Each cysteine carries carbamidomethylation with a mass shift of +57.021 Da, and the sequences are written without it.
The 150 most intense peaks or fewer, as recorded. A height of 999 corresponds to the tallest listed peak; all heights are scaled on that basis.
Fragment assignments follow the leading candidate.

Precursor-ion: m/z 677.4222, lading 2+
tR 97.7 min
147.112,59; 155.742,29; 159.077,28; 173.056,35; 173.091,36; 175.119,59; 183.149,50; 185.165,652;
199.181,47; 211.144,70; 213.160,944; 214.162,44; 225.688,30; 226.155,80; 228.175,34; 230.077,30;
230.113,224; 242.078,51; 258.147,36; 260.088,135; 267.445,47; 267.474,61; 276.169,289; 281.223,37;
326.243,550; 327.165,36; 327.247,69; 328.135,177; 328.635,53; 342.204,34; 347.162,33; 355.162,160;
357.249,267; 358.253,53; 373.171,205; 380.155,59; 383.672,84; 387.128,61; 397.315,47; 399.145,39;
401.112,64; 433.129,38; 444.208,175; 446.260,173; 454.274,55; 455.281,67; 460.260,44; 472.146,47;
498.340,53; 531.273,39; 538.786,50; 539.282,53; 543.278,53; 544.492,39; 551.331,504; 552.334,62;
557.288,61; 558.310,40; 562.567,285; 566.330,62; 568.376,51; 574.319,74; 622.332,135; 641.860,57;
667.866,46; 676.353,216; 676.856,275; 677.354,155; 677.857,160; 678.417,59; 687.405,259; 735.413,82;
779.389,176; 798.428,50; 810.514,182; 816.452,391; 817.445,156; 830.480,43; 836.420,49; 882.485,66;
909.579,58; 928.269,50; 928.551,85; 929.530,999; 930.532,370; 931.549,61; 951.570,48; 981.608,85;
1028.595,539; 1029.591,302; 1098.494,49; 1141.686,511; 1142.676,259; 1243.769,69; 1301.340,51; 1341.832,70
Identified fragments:
m/z 929.530: y8+
m/z 213.160: b2+
m/z 185.165: a2+
m/z 326.243: b3+
m/z 1028.595: y9+
m/z 1141.686: y10+
m/z 816.452: y7+
m/z 930.532: y8+ isotope
m/z 1029.591: y9+ isotope
m/z 687.405: y6+
m/z 446.260: y4+
m/z 574.319: y5+
m/z 327.247: b3+ isotope
m/z 557.288: y5-NH3+
m/z 147.112: y1+
m/z 798.428: y7-H2O+
m/z 214.162: b2+ isotope
m/z 258.147: y2-H2O+
m/z 342.204: internal-VLE
Shortlist:
* VLLVLELQGLQ(+0.98)K (confident)
Elemental formula: C63H112N14O18
Calculated mass: 1352.8279 Da
Mass error: +1.4 ppm
Intensity explained: 46%
Organism: Homo sapiens
Measured neutral mass: 1352.830 Da

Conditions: The biological source of the sample is Homo sapiens. Experimental condition: strain: NB4; material: cells; medium: RPMI-1640; method: label-free nanoLC-MS/MS, Q Exactive, Top10 HCD. Digestion protease: trypsin. Fragmentation method: HCD.